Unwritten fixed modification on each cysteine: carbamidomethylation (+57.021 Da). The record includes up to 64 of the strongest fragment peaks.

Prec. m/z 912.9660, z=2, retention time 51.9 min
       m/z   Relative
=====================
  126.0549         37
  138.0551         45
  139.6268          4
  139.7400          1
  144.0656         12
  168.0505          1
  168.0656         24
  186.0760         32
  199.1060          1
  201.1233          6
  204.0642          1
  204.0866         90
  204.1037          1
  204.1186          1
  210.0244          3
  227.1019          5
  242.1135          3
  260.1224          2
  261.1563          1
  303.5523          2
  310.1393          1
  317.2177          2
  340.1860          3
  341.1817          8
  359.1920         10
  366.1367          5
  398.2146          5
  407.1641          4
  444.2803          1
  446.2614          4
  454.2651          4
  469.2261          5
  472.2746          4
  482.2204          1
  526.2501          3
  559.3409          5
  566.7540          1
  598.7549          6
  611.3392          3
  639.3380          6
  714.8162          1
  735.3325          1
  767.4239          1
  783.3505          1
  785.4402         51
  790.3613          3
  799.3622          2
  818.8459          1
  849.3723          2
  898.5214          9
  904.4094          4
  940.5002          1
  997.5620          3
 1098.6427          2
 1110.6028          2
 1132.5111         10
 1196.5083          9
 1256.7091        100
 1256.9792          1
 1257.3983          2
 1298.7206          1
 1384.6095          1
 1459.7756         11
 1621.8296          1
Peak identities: 138.0551 is HexNAc fragment | 144.0656 is HexNAc fragment | 168.0656 is HexNAc-2H2O | 186.0760 is HexNAc-H2O | 199.1060 is int(PE-CO) | 201.1233 is int(TV) | 204.0866 is HexNAc | 227.1019 is int(PE) | 242.1135 is b3-H2O | 260.1224 is b3 | 317.2177 is y3 | 340.1860 is int(IPE) | 341.1817 is b4-H2O | 359.1920 is b4 | 366.1367 is HexHexNAc | 444.2803 is a5 | 446.2614 is y4 | 454.2651 is b5-H2O | 469.2261 is int(PEIE) | 472.2746 is b5 | 526.2501 is int(PEIEG) | 559.3409 is y5 | 639.3380 is int(PEIEGI) | 767.4239 is y7-H2O | 785.4402 is y7 | 898.5214 is y8 | 940.5002 is b9 | 1098.6427 is y10 | 1110.6028 is b11 | 1256.7091 is Y0 | 1459.7756 is Y1
Interpretation: SATVIPEIEGIK with O-linked sugar of composition HexNAc2Hex1 (+568.212 Da); the site is not settled, probability 0.90

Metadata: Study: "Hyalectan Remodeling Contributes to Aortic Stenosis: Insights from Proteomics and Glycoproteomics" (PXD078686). In terms of species, the sample is from Homo sapiens. Conditions of this sample: material: aortic valve leaflet; extract: 4 M guanidine hydrochloride extract (core matrisome), deglycosylated. Protein digestion was performed with trypsin. Fragmentation: HCD; instrument: Q Exactive HF.